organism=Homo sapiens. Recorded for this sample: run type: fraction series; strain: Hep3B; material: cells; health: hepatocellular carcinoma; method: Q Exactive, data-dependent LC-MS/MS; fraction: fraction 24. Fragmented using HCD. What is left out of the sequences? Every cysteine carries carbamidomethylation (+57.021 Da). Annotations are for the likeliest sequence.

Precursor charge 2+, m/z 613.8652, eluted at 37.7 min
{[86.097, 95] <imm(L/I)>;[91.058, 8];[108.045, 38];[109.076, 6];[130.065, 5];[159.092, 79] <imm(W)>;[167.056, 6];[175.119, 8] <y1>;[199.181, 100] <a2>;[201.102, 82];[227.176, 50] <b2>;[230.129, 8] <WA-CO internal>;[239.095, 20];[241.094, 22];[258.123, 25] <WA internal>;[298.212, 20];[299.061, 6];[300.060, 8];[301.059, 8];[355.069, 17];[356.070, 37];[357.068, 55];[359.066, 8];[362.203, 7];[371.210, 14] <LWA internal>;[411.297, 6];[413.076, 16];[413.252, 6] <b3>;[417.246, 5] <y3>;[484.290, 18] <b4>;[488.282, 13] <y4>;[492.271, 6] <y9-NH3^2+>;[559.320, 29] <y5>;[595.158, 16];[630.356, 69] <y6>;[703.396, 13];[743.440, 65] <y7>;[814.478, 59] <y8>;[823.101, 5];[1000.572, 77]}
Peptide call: LLWALAAALER, near certain, 99%
PTMs: none
Formula: C58H95N15O14
Calculated monoisotopic mass: 1225.7183 Da
Intensity explained: 57%
From protein: Aldehyde dehydrogenase family 16 member A1 (ALDH16A1, Q8IZ83)
Residues: 591-601
Observed mass: 1225.716 Da